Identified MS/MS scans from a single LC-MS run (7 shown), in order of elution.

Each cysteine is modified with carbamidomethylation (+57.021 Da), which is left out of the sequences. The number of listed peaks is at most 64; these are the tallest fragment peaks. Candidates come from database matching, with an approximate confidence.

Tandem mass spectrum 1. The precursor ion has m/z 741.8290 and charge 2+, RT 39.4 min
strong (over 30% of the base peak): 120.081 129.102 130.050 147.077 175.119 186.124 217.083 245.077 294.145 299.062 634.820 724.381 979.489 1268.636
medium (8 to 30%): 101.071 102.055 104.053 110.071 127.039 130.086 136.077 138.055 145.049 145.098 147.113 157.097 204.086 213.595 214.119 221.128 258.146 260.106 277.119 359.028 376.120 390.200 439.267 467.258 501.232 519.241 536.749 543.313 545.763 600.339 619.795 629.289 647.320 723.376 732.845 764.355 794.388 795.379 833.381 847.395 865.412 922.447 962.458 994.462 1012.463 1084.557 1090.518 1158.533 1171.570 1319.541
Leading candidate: DEMQGQFKENEK
Confidence: firm
PTMs: none
Protein: Myosin motor domain-containing protein (DPMN_026642, A0A9D4RDQ0)
Location: 1562-1573
Order taken from the database: D1-E2, G5-K8, N10-E11
Peaks accounted for:
ion	m/z
b2	245.077
y1-H2O	129.102
y8	979.489
imm(F)	120.081
a2	217.083
y1	147.113
imm(M)	104.053
y9-NH3 2+	545.763
y10 2+	619.795
y9-NH3	1090.518
y1-NH3	130.086
y4	519.241
y3	390.200
b3	376.120
y4-H2O	501.232
imm(Q)	101.071
imm(E)	102.055
y8-NH3	962.458
y2-H2O	258.146

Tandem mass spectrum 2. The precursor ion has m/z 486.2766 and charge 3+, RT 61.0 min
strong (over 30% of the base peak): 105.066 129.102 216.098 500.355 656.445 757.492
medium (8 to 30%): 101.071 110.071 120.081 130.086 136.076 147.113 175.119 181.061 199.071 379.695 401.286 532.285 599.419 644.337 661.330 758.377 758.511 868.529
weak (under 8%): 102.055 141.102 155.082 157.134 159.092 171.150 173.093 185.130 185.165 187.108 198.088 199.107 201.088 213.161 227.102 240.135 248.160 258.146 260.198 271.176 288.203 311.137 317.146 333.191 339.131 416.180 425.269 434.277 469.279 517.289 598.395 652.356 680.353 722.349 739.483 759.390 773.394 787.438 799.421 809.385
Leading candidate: KVIVTGTPEAQWK
Confidence: good
PTMs: none
Protein: K Homology domain-containing protein (DPMN_062234, A0A9D4HHY5)
Location: 144-156
Order taken from the database: K1-G6, A10-Q11
Peaks accounted for:
ion	m/z
y1-H2O	129.102
y1	147.113
y6 2+	379.695
y5	661.330
y4	532.285
y1-NH3	130.086
imm(Q)	101.071
y6	758.377
y2	333.191
imm(E)	102.055
b6	598.395
imm(W)	159.092

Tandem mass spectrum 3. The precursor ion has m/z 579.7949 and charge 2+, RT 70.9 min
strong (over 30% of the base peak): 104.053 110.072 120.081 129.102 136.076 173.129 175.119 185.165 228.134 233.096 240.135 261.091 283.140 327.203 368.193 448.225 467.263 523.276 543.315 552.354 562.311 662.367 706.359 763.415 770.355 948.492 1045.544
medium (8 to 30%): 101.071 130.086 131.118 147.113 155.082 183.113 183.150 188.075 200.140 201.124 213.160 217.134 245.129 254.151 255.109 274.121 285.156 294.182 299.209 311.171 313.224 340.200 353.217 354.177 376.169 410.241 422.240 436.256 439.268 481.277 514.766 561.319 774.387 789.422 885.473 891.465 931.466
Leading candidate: LCNDLPGELK
Confidence: good
PTMs: only the fixed ones
Protein: Saposin B-type domain-containing protein (DPMN_024830, A0A9D4LN71)
Location: 45-54
Order taken from the database: L1-C2, N3-L5, P6-G7, E8-L9
Peaks accounted for:
ion	m/z
y1-H2O	129.102
y5	543.315
b7	770.355
y1	147.113
y8	885.473
b2	274.121
y1-NH3	130.086

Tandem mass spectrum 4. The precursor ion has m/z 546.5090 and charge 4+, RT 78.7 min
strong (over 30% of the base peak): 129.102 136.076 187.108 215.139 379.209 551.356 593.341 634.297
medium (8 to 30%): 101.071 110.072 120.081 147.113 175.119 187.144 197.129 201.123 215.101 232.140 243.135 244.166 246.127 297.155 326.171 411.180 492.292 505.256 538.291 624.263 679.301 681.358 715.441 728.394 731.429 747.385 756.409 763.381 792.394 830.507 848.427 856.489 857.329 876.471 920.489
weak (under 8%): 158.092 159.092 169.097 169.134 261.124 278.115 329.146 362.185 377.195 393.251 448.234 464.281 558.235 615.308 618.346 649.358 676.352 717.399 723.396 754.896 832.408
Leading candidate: CIHPDCGKPAQYYTLFGR
Confidence: good
PTMs: only the fixed ones
Protein: proline--tRNA ligase (DPMN_099582, A0A9D4LEA6)
Location: 172-189
Order taken from the database: C1-H3, P4-Y12
Peaks accounted for:
ion	m/z
imm(Y)	136.076
y5	593.341
y3	379.209
y4	492.292
imm(F)	120.081
y1	175.119
b3	411.180
imm(H)	110.072
y6	756.409
imm(Q)	101.071
b11-NH3 2+	624.263
a2	246.127
int PAQ	297.155
y2	232.140
y1-NH3	158.092
int PDCGK	558.235
y3-NH3	362.185

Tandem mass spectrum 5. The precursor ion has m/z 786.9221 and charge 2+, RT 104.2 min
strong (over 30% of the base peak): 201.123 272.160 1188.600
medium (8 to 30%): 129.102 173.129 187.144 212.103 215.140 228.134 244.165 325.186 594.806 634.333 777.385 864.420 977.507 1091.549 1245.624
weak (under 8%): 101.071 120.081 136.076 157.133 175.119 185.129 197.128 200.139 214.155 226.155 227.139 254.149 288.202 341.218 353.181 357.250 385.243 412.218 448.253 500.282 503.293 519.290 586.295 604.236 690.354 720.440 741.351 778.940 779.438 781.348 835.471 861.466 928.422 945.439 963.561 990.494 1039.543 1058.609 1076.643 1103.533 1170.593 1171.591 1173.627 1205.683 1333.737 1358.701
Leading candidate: SIALPNISSGNAGFPK
Confidence: firm
PTMs: none
Protein: Histone H2A (DPMN_026831, A0A9D4LTB6)
Location: 307-322
Order taken from the database: S1-I2, G10-N11, G13-F14, P15-K16
Peaks accounted for:
ion	m/z
b3	272.160
y12	1188.600
b2	201.123
y9	864.420
a2	173.129
int PN	212.103
y2	244.165
y12 2+	594.806
int LPN	325.186
y11	1091.549
y10	977.507
y8	777.385
int NI	228.134
y1-H2O	129.102
y7	690.354
y12-NH3	1171.591
b8-NH3	779.438
a4	357.250
int IA-CO	157.133
imm(F)	120.081
y2-NH3	227.139
y4	448.253
y2-H2O	226.155
y12-H2O	1170.593
b4	385.243
b3-H2O	254.149
int IA	185.129
int PNIS	412.218
y12-NH3 2+	586.295
y5	519.290
int NI-CO	200.139

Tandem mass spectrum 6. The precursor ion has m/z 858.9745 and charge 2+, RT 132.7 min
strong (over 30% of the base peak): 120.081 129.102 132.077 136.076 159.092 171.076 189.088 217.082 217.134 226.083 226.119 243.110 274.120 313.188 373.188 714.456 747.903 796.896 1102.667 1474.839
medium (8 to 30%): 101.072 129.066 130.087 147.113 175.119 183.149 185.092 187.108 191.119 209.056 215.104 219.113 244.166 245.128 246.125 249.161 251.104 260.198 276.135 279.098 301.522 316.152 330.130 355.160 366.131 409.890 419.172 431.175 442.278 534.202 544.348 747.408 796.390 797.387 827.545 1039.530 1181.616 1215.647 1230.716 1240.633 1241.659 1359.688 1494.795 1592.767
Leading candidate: NQPFQFQLGIGQVIK
Confidence: firm
PTMs: none
Protein: peptidylprolyl isomerase (DPMN_182444, A0A9D4DE77)
Location: 68-82
Order taken from the database: N1-Q2, P3-F4, F6-Q7, G9-I10, G11-V13
Peaks accounted for:
ion	m/z
imm(F)	120.081
y1-H2O	129.102
int QPF	373.188
y10	1102.667
y13	1474.839
y7	714.456
b2	243.110
b2-NH3	226.083
y5	544.348
y8	827.545
imm(Q)	101.072
y1	147.113
y2	260.198
y11	1230.716
y1-NH3	130.087

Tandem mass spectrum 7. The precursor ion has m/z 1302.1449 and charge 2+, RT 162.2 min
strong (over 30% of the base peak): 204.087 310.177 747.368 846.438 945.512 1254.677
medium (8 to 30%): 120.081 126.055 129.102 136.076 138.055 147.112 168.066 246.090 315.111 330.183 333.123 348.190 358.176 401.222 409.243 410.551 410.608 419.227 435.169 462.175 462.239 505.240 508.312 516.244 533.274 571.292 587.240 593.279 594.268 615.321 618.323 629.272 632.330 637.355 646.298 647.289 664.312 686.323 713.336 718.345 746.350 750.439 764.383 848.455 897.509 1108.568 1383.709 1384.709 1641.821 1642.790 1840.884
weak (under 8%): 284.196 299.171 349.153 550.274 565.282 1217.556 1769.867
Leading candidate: MNSFLAVAQGSNEPPYFLEVVYK
Confidence: firm
PTMs: none
Protein: Cytosol aminopeptidase (DPMN_167154, A0A9D4IYI9)
Location: 228-250
Order taken from the database: M1-N2, F4-L5, V7-A8, G10-N12, P14-Y16
Peaks accounted for:
ion	m/z
y10	1254.677
int PPYFLE	747.368
y2	310.177
y14	1641.821
b6-NH3	647.289
b6	664.312
y3	409.243
b3	333.123
y5	637.355
y4	508.312
y7	897.509
int SFL	348.190
b5	593.279
b2	246.090
y6	750.439
b4-H2O	462.175
int SFLA	419.227
y1	147.112
b3-H2O	315.111
imm(F)	120.081
y1-H2O	129.102
int PPYF	505.240
imm(Y)	136.076
b7-NH3	746.350
y11 M+1	1384.709
int SFL-H2O	330.183
b6-H2O	646.298
int PPY	358.176
y11	1383.709
y15	1769.867
a5	565.282
int NSF	349.153
int VAQ	299.171
int LAV	284.196

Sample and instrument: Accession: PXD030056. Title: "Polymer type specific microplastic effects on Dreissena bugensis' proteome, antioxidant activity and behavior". This sample is of Dreissena rostriformis bugensis origin. Quagga mussels (Dreissena bugensis) were exposed for nine days to microplastic particles of polyamide, polyethylene terephthalate, polystyrene or polylactic acid, or to ground mussel shell as a natural particle control. Behaviour, antioxidant enzyme activity and the digestive gland proteome were compared between exposure groups. Recorded for this sample: material: digestive gland. The protein sample was treated with trypsin for digestion. The mass spectrometer was Q Exactive HF-X.